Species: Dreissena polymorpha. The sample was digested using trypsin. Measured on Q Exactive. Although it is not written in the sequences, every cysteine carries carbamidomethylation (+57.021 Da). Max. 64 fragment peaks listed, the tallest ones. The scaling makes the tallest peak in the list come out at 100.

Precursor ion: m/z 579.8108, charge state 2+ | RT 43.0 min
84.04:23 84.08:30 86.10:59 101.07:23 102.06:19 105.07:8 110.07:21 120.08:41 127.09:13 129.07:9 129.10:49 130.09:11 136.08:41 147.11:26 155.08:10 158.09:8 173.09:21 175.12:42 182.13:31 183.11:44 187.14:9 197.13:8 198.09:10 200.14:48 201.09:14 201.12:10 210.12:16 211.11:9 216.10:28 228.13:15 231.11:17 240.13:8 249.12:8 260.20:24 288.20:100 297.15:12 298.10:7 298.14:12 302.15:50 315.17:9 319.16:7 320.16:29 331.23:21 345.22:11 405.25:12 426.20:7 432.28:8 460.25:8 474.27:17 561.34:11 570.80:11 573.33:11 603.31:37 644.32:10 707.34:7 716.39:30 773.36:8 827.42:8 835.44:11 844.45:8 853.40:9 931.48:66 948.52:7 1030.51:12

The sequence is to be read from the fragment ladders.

Given a precursor m/z of 579.8108 and a charge of 2+, the neutral mass equals 1157.607 Da.

The y ladder begins at 19.018 (water plus a proton) and is read from the C-terminus:
y1 175.12: +156.10 = R
y2 288.20: +113.08 = L/I
y(n) 474.27: +186.07 = a gap consistent with W, or A + D, or E + G
y(n) 603.31: +129.04 = E
y(n) 716.39: +113.08 = L/I
y(n) 844.45: +128.06 = Q
y(n) 931.48: +87.03 = S
Intact peptide (MH+) less the final y ion: 227.13 = a gap consistent with A + R, or L/I + N, or Q + V

With a proton (1.007) as the starting point, the b ladder from the N-terminus reads:
b2 228.13: +227.12 = a gap consistent with A + R, or L/I + N, or Q + V
b3 315.17: +87.04 = S

Partial sequence: <gap 227.12>SQLE<gap 186.07>LR. Leu and Ile weigh the same, so both are written L.

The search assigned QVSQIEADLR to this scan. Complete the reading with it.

QV weighs 227.127, for the gap of 227.12.
AD weighs 186.064, for the gap of 186.07.
Peptide mass: 1157.604 Da (calculated).

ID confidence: 0.99
Interpreted peaks:
mz,ion
84.04,E-H2O immonium
86.10,L/I immonium
101.07,a1
102.06,E immonium
158.09,y1-NH3
173.09,int EA-CO
175.12,y1
198.09,int SQ-H2O
200.14,a2
201.09,int EA
210.12,b2-H2O
211.11,b2-NH3
216.10,int SQ
228.13,b2
288.20,y2
297.15,b3-H2O
298.14,b3-NH3
315.17,b3
426.20,b4-NH3
474.27,y4
570.80,parent-H2O++
603.31,y5
716.39,y6
827.42,y7-NH3
844.45,y7
853.40,b8-H2O
931.48,y8